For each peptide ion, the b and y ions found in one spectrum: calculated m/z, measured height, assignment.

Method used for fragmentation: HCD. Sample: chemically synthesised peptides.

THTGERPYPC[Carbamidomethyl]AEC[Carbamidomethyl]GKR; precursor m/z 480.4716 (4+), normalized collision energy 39
175.12	64	y1
239.11	100	b2
260.64	16	y4^2
303.21	7	y2
340.16	10	b3
341.67	6	b6^2
360.24	45	y3
390.19	7	b7^2
471.73	48	b8^2
489.22	13	y8^2
520.27	87	y4
527.24	5	y13^3
600.27	6	b10^2
649.31	43	y5
720.35	41	y6
790.36	13	y13^2
880.38	22	y7
942.44	11	b8
977.43	8	y8
1237.55	4	y10

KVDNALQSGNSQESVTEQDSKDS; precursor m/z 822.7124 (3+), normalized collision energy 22
106.05	3	y1
221.08	20	y2
228.17	4	b2
321.18	4	b6^2
343.20	7	b3
349.17	14	y3
385.21	4	b7^2
436.20	27	y4
455.19	12	y8^2
457.24	7	b4
504.73	5	y9^2
514.26	8	b10^2
528.28	12	b5
548.24	11	y10^2
551.23	34	y5
557.78	22	b11^2
621.81	10	b12^2
641.36	26	b6
676.79	8	y12^2
679.29	34	y6
686.33	36	b13^2
720.31	7	y13^2
729.84	17	b14^2
769.42	36	b7
777.33	6	y14^2
779.38	16	b15^2
808.33	35	y7
829.90	14	b16^2
849.36	18	y16^2
856.45	12	b8
894.42	7	b17^2
909.38	100	y8
913.39	13	y17^2
958.45	8	b18^2
969.93	5	y18^2
1008.45	29	y9
1015.97	8	b19^2
1027.52	11	b10
1059.48	8	b20^2
1095.48	50	y10
1114.55	9	b11
1123.53	9	b21^2
1181.04	11	b22^2
1224.52	27	y11
1242.61	7	b12
1371.65	6	b13
1439.61	4	y13

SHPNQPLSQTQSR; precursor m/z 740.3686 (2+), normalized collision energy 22
225.10	40	b2
322.15	1	b3
436.19	2	b4
564.25	11	b5
628.32	100	y11^2
696.85	1	y12^2
706.35	3	y6
774.39	1	b7
916.48	16	y8
1044.54	3	y9
1158.59	1	y10
1255.64	37	y11

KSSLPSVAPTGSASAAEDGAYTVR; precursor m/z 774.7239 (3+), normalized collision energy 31
175.12	19	y1
274.19	8	y2
375.24	22	y3
416.25	29	b4
538.30	34	y4
556.80	11	b12^2
600.34	5	b6
609.34	16	y5
635.84	8	b14^2
666.36	74	y6
699.40	33	b7
770.44	74	b8
776.87	12	y16^2
781.38	67	y7
812.38	6	y17^2
910.43	88	y8
968.54	15	b10
981.46	100	y9
1025.56	11	b11
1052.50	38	y10
1112.59	7	b12
1139.53	43	y11
1183.63	12	b13
1210.57	6	y12
1270.66	6	b14

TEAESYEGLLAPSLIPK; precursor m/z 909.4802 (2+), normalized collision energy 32
147.11	10	y1
231.10	70	b2
244.17	100	y2
302.13	43	b3
357.25	17	y3
431.18	14	b4
470.33	4	y4
518.21	6	b5
557.37	3	y5
654.42	81	y6
681.27	4	b6
725.46	46	y7
810.32	3	b7
838.54	33	y8
867.34	6	b8
951.62	10	y9
980.42	8	b9
1008.65	48	y10
1093.50	4	b10
1137.69	36	y11
1164.54	3	b11
1300.75	19	y12
1387.78	21	y13
1516.83	5	y14
1587.86	5	y15

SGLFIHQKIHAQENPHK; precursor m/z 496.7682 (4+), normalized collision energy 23
145.06	7	b2
147.11	2	y1
258.14	5	b3
284.17	1	y2
328.18	1	b6^2
381.22	1	y3
405.21	1	b4
411.57	1	b11^3
412.21	2	y7^2
443.91	1	y11^3
454.25	1	b12^3
456.26	1	b8^2
480.74	1	y8^2
489.59	6	y12^3
495.27	1	y4
497.27	100	b13^3
518.30	1	b5
527.29	11	y13^3
535.28	1	b14^3
537.28	1	y9^2
576.31	47	y14^3
581.33	1	b10^2
601.33	1	y10^2
613.32	1	b16^3
614.00	41	y15^3
624.31	1	y5
633.01	34	y16^3
655.36	1	b6
665.35	2	y11^2
733.88	2	y12^2
745.40	1	b13^2
752.37	1	y6
790.43	1	y13^2
802.42	1	b14^2
823.41	1	y7
850.95	1	b15^2
863.96	1	y14^2

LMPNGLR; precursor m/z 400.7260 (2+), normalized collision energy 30
175.12	7	y1
245.13	4	b2
278.66	36	y5^2
288.20	1	y2
344.18	1	y6^2
345.22	8	y3
459.27	21	y4
556.32	100	y5
687.36	3	y6

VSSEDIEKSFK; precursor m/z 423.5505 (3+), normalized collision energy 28
147.11	22	y1
187.11	11	b2
294.18	5	y2
376.22	4	y6^2
498.26	16	y8^2
509.31	6	y4
541.77	36	y9^2
585.29	100	y10^2
638.35	12	y5
751.43	6	y6
866.46	11	y7
995.50	8	y8

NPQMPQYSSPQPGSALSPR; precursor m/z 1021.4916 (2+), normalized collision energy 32
175.12	7	y1
212.10	7	b2
272.17	6	y2
340.16	50	b3
359.20	5	y3
471.20	21	b4
472.29	3	y4
784.43	30	y8
786.39	9	y15^2
851.91	4	y16^2
964.47	6	y18^2
1009.54	30	y10
1096.57	17	y11
1183.61	24	y12
1346.67	12	y13
1474.73	5	y14
1571.78	100	y15
1702.82	13	y16

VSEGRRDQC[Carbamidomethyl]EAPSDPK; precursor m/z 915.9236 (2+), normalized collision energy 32
147.11	1	y1
244.17	6	y2
543.28	1	y5
609.27	2	b10^2
644.79	1	b11^2
758.35	3	y13^2
794.34	100	b14^2
800.40	2	b7
1217.53	1	b10

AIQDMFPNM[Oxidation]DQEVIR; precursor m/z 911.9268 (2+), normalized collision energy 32
175.12	12	y1
185.13	12	b2
288.20	8	y2
313.19	9	b3
387.27	7	y3
428.21	37	b4
516.31	3	y4
559.25	28	b5
559.27	28	y9^2
632.80	8	y10^2
644.37	19	y5
706.32	4	b6
759.40	7	y6
906.43	3	y7
1020.48	6	y8
1117.53	100	y9
1264.60	26	y10
1395.64	7	y11
1510.67	8	y12
1638.73	1	y13

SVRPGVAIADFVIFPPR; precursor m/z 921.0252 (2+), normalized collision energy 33
175.12	19	y1
187.11	15	b2
272.17	9	y2
343.21	82	b3
369.22	43	y3
516.29	12	y4
557.31	10	b11^2
606.84	11	b12^2
629.38	10	y5
875.51	100	y7
877.51	12	y16^2
966.54	93	b10
990.54	11	y8
1061.58	11	y9
1113.61	18	b11
1212.67	18	b12
1245.70	16	y11
1325.76	26	b13
1472.83	31	b14
1498.84	91	y14

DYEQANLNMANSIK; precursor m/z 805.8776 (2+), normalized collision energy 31
147.11	26	y1
260.20	14	y2
279.10	98	b2
347.23	29	y3
408.14	49	b3
461.27	44	y4
532.31	53	y5
536.20	15	b4
607.24	27	b5
663.35	40	y6
721.28	2	b6
777.39	100	y7
834.36	12	b7
890.48	49	y8
1004.52	91	y9
1075.56	97	y10
1203.61	25	y11
1332.66	10	y12

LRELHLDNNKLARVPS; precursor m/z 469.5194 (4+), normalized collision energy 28
106.05	3	y1
203.10	20	y2
270.19	2	b2
302.17	1	y3
321.70	13	y6^2
325.19	29	b5^2
381.73	6	b6^2
385.75	4	y7^2
399.24	15	b3
409.57	1	y11^3
411.89	3	b10^3
439.25	21	b7^2
442.77	1	y8^2
449.59	29	b11^3
455.25	11	y12^3
458.27	11	y4
473.27	1	b12^3
492.95	9	y13^3
496.27	23	b8^2
499.79	7	y9^2
512.32	16	b4
525.30	13	b13^3
529.31	100	y5
553.29	27	b9^2
557.30	14	y10^2
558.33	9	b14^3
588.00	1	y15^3
613.85	25	y11^2
617.34	22	b10^2
642.39	64	y6
649.38	13	b5
682.38	2	y12^2
762.46	3	b6
770.49	2	y7
877.49	2	b7
991.53	1	b8
1105.57	1	b9